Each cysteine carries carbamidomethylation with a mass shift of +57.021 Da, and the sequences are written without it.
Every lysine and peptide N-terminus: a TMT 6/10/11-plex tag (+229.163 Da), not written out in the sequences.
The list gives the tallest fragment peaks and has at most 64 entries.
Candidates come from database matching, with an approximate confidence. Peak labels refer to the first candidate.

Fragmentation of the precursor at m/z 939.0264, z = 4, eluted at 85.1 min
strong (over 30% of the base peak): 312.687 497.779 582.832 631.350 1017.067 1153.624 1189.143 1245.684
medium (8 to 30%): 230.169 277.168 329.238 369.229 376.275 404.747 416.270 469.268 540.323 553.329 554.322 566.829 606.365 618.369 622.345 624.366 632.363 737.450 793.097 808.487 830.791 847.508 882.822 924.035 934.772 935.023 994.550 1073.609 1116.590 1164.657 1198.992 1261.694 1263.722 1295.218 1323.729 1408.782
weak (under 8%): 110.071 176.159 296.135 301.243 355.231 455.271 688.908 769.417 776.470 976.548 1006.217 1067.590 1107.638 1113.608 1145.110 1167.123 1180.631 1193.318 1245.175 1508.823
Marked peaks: immonium H 110.07, intact tag 230.17, b3++ 277.17, internal SHA 296.14, a1 301.24, b4++ 312.69, b1 329.24, b5++ 369.23, y1 376.28, b6++ 404.75, b2 416.27, b7++ 469.27, b8++ 497.78, b3 553.33, b9++ 554.32, y8++ 566.83, b10++ 582.83, y3 606.37, y9-H2O++ 622.35, b4 624.37, y9++ 631.35, b11++ 632.36, b12++ 688.91, b5 737.45, y16+++ 769.42, y5 776.47, y17+++ 793.10, b6 808.49, y18+++ 830.79, y6 847.51, y20+++ 882.82, y12++ 924.04, prec-NH3++++ 934.77, prec-NH3++++ 13C 935.02, y7 976.55, b8 994.55, y24+++ 1006.22, y14++ 1017.07, y26+++ 1067.59, y15++ 1073.61, b9 1107.64, y16-NH3++ 1145.11, y16++ 1153.62, b10 1164.66, y17-NH3++ 1180.63, y17++ 1189.14, y18++ 1245.68, y9 1261.69, b11 1263.72, y19++ 1295.22, y20++ 1323.73, y22++ 1408.78, y24++ 1508.82
Proposed peptide: VSHALAEGLGVIACIGEKLDEREAGITEK (prob. 99%)
Modified residues: only the fixed ones
Chemical formula: C155[13C]12H281N40[15N]3O51S
Theoretical neutral mass: 3752.0751 Da
Mass error: +0.4 ppm
Protein's organism: Mus musculus
Measured neutral mass: 3752.076 Da
Order taken from the database: G16-E17, K18-D20, G25-I26, T27-E28

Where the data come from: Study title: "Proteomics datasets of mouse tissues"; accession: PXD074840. The origin of the sample is Mus musculus. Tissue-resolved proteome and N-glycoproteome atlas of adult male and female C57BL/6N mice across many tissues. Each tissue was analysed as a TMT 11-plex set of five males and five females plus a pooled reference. Experimental condition: strain: C57BL/6N; sex: male and female mixed in TMT set. Enzymatic digestion was performed using trypsin. Instrument = Orbitrap Exploris 240; fragmentation = HCD.